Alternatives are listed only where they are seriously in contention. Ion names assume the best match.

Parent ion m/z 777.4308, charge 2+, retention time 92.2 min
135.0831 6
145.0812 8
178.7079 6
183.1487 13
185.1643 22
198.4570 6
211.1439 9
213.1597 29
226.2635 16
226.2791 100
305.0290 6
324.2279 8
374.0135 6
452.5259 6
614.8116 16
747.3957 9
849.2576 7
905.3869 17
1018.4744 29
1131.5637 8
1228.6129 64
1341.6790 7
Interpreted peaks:
y7	905.3869
y8	1018.4744
y9	1131.5637
y10	1228.6129
y10^2	614.8116
y11	1341.6790
b2	213.1597
a2	185.1643
internal IP-CO	183.1487
internal IP	211.1439
internal IPI	324.2279
Proposed sequence: LVIPILQETEQDR, 0.90
Molecular formula: C68H116N18O23; Precursor error: +0.6 ppm; Share of listed intensity explained: 56%; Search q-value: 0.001; Species: Chlamydomonas reinhardtii

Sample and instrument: Organisms in this study: Synechocystis sp. PCC 6803 and Chlamydomonas reinhardtii. The sample: extract: co-immunoprecipitation eluate, in-gel trypsin digest. Digestion of the proteins employed trypsin. The data were collected using HCD fragmentation.